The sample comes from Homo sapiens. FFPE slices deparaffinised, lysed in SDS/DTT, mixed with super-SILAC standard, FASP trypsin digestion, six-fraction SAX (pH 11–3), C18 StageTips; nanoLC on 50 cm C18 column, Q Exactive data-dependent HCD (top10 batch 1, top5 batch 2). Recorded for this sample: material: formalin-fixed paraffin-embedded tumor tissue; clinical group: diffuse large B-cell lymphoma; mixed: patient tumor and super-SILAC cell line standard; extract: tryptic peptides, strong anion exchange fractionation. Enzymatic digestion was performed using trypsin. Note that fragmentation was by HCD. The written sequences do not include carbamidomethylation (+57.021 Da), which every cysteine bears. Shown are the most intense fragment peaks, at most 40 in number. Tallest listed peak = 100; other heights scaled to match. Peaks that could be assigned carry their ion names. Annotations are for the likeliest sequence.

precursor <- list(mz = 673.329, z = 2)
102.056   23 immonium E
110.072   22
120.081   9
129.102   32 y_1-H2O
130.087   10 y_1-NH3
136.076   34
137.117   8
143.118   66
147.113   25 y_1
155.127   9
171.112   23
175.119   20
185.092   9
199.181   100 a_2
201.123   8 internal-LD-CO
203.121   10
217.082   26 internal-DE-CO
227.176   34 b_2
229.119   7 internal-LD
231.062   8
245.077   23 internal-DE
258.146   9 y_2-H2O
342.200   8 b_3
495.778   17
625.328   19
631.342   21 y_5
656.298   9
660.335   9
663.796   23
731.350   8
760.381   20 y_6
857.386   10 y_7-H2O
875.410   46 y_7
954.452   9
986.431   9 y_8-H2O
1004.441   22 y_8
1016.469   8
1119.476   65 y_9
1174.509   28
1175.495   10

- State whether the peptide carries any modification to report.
  Yes. Mods: deamidation on N5.

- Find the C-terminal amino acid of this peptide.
  Lysine (K)

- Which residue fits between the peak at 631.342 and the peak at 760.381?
  The two peaks differ by 129.039; this matches glutamate (E), residue mass 129.043.

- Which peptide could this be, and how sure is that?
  {"LLDEN[Deamidated]ENLQEK": 0.99}

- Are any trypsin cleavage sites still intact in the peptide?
  The peptide contains none.

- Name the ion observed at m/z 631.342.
  m/z 631.342 is assigned as y_5, that is, the last 5 residues (NLQEK), charge 1+.

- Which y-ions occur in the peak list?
  y1, y5, y6, y7, y8 and y9.